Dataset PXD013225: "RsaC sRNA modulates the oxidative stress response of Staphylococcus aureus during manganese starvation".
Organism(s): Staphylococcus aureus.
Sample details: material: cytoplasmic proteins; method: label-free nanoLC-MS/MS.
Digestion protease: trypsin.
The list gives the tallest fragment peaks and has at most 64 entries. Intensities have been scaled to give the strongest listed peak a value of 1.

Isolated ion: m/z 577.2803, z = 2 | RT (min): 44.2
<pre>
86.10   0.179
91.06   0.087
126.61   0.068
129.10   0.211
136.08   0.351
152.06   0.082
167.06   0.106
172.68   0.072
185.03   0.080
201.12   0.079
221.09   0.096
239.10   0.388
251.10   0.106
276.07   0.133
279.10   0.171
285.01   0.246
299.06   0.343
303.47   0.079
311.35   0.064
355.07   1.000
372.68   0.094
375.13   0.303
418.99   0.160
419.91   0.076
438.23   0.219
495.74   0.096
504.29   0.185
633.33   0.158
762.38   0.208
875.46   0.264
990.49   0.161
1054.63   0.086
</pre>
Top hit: YDLEESKNR 0.99
Matched intensity: 37%
Bond coverage: 5 of 8
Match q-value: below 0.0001
Source protein: DNA-directed RNA polymerase subunit beta (rpoB, Q932F8)
Position in protein: 76-84
Organism: Staphylococcus aureus
Measured neutral mass: 1152.546 Da
Residues whose order the peaks leave open: S6-R9
Annotated peaks: Y immonium = 136.08, y7 = 875.46, y7²⁺ = 438.23, y6 = 762.38, y4 = 504.29, L/I immonium = 86.10, b2 = 279.10, y8 = 990.49, y5 = 633.33, a2 = 251.10, y8²⁺ = 495.74, y6-H2O²⁺ = 372.68